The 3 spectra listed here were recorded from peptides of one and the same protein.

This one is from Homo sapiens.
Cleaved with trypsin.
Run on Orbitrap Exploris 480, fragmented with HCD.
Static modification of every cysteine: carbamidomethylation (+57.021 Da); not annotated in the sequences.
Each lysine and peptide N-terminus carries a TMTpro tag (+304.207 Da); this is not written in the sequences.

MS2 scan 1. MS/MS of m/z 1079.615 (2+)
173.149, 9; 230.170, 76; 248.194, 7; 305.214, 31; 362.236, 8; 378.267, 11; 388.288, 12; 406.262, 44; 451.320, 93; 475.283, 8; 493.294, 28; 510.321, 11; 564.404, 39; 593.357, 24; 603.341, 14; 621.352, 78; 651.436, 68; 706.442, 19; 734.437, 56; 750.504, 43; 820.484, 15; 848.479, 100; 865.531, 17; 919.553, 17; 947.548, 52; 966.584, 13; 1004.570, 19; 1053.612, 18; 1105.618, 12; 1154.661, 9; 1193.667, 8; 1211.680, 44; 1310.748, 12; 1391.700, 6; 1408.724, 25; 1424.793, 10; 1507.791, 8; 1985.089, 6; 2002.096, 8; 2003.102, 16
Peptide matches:
#1 TSQLNVGTSTDVSLK (0.99)
Matched peaks: {"cleaved tag": 305.214, "a1": 378.267, "b1": 406.262, "y1": 451.320, "b2-H2O": 475.283, "b2": 493.294, "y2": 564.404, "a3": 593.357, "b3-H2O": 603.341, "b3": 621.352, "y3": 651.436, "a4": 706.442, "b4": 734.437, "y4": 750.504, "a5": 820.484, "b5": 848.479, "y5": 865.531, "a6": 919.553, "b6": 947.548, "y6": 966.584, "b7": 1004.570, "y7": 1053.612, "b8": 1105.618, "y8": 1154.661, "y9-H2O": 1193.667, "y9": 1211.680, "y10": 1310.748, "b11-NH3": 1391.700, "b11": 1408.724, "y11": 1424.793, "b12": 1507.791}

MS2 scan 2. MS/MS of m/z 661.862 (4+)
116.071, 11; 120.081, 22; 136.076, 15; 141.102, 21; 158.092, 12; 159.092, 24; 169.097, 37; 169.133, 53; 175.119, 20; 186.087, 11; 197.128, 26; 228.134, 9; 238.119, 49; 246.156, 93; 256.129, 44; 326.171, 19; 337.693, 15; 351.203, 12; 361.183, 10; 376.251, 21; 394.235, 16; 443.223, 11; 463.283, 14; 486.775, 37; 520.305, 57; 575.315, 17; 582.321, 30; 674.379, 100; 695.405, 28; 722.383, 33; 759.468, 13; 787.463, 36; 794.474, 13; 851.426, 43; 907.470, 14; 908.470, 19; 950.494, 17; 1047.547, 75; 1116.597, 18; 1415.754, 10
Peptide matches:
#1 ASGPGLNASGIPASLPVEFTIDAR (0.99)
Matched peaks: {"imm. F": 120.081, "PA-CO internal": 141.102, "y1-NH3": 158.092, "PA internal": 169.097, "PV-CO internal": 169.133, "y1": 175.119, "NA internal": 186.087, "PV internal": 197.128, "LN internal": 228.134, "PAS-H2O internal": 238.119, "y2": 246.156, "PAS internal": 256.129, "PVE internal": 326.171, "y3": 361.183, "b1": 376.251, "b2": 463.283, "b3": 520.305, "y5": 575.315, "b5": 674.379, "y6": 722.383, "a6": 759.468, "b6": 787.463, "y7": 851.426, "y8": 950.494, "y9": 1047.547, "b10": 1116.597, "y13": 1415.754}

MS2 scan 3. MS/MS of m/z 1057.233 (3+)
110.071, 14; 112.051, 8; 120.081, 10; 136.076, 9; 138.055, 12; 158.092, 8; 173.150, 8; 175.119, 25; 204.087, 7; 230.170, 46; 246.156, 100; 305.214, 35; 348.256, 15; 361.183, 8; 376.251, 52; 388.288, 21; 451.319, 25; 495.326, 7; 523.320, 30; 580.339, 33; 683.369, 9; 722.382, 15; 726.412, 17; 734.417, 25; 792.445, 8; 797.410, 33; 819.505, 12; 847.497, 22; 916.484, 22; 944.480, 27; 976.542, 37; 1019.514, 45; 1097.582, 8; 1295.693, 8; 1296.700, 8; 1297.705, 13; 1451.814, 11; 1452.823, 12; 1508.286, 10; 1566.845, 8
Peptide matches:
#1 AFGPGLEPTGCIVDKPAEFTIDAR (0.99)
Matched peaks: {"imm. F": 120.081, "y1-NH3": 158.092, "y1": 175.119, "y2": 246.156, "cleaved tag": 305.214, "a1": 348.256, "y3": 361.183, "b1": 376.251, "a2": 495.326, "b2": 523.320, "b3": 580.339, "y6": 722.382, "y10²⁺": 726.412, "b5": 734.417, "a6": 819.505, "b6": 847.497, "b7": 976.542, "y9": 1019.514, "y17²⁺": 1097.582, "y10": 1451.814, "y10 M+1": 1452.823, "y11": 1566.845}

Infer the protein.
Filamin-C (FLNC, Q14315).